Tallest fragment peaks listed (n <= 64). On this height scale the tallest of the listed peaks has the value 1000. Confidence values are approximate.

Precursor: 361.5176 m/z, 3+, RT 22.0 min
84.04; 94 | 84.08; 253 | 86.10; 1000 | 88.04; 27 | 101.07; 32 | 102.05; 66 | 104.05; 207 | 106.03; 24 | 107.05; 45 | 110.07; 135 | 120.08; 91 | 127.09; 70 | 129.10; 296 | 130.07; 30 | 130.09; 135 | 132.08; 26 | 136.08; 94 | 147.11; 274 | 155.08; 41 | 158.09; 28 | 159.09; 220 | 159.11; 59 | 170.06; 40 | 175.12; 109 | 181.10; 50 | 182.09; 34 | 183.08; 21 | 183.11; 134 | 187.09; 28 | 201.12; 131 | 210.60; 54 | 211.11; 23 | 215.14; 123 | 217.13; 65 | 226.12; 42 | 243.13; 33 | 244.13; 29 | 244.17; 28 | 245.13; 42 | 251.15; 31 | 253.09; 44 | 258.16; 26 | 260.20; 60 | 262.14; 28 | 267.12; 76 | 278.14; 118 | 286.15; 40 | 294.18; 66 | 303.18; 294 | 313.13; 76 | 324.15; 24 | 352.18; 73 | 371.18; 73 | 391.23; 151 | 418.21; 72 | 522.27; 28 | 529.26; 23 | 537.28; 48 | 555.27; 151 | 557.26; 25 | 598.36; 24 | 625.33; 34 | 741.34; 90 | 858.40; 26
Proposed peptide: LEVWHDQR
Assignment confidence: 99%
Chemical formula: C48H71N15O14; Calculated monoisotopic mass: 1081.5305 Da; Intensity explained: 47%; Backbone bonds with an ion: 6 of 7; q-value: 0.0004; Precursor neutral mass: 1081.531 Da; Residues the ladder does not order: L1-E2
Annotated peaks: {"86.10": "imm(L/I)", "303.18": "y2", "159.09": "imm(W)", "555.27": "y4", "110.07": "imm(H)", "215.14": "a2", "278.14": "y4²⁺", "175.12": "y1", "84.04": "imm(E-H2O)", "741.34": "y5", "371.18": "y5²⁺", "418.21": "y3", "102.05": "imm(E)", "253.09": "int(HD)", "286.15": "y2-NH3", "243.13": "b2", "101.07": "imm(Q)", "158.09": "y1-NH3", "88.04": "imm(D)", "324.15": "int(WH)"}

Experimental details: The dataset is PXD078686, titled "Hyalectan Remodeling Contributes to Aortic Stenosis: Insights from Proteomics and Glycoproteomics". organism=Homo sapiens. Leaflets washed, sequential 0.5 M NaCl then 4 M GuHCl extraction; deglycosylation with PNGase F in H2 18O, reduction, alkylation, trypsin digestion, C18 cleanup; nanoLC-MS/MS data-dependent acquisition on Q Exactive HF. The sample: material: aortic valve leaflet; extract: 4 M guanidine hydrochloride extract (core matrisome), deglycosylated. The protein sample was treated with trypsin for digestion. Spectra were recorded on Q Exactive HF using HCD fragmentation.